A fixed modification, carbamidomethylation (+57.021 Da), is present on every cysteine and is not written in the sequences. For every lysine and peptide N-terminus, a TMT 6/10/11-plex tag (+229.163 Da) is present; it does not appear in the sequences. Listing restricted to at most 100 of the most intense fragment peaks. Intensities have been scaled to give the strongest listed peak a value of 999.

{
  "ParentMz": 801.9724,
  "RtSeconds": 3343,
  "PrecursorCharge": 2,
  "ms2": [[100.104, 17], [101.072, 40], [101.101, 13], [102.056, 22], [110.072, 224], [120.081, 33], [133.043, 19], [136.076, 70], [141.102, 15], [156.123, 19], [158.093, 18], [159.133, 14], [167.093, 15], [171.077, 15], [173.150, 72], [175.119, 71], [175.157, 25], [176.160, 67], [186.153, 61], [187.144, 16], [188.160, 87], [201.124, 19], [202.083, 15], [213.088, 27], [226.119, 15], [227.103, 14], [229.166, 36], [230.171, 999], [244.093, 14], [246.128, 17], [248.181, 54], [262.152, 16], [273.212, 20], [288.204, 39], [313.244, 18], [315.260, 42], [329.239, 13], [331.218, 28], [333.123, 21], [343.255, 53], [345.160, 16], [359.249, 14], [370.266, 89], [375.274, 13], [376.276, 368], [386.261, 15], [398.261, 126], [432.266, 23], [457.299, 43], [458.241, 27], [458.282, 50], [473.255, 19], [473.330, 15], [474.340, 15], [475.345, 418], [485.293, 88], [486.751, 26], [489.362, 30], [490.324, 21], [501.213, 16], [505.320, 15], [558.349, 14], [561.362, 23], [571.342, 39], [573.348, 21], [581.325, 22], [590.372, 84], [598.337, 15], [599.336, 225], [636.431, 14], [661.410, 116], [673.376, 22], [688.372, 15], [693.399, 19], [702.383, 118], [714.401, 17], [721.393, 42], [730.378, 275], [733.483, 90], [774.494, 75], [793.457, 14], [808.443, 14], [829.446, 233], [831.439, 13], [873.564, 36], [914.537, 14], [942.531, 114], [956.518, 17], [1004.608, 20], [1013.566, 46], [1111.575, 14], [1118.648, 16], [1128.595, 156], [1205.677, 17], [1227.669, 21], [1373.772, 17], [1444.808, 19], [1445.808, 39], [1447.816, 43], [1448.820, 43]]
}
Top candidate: PASNMVIADVK, 99%
Precursor mass error: +5.4 ppm; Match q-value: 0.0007; Measured neutral mass: 1601.930 Da
Fragment matches:
y1 376.28
y2 475.35
y3 590.37
y4 661.41
y5 774.49
y6 873.56
y7 1004.61
y8 1118.65
y9 1205.68
b2 398.26
b3 485.29
b4 599.34
b5 730.38
b6 829.45
b7 942.53
b8 1013.57
b9 1128.60
b10 1227.67
y1-NH3 359.25
y3-NH3 573.35
b4-H2O 581.33
b9-NH3 1111.58
a2 370.27
a3 457.30
a4 571.34
a5 702.38
a7 914.54
precursor-NH3^2+ 793.46
internal-SN 202.08
internal-SNM 333.12
internal-NMV 345.16
internal-NMVI 458.24
intact tag 230.17

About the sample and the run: The sample was prepared from Mus musculus. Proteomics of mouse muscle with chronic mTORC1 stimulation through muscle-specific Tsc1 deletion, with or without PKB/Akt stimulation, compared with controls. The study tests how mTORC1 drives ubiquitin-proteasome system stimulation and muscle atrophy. Recorded for this sample: material: skeletal muscle. The proteins had been digested by trypsin. The instrument used was Q Exactive HF.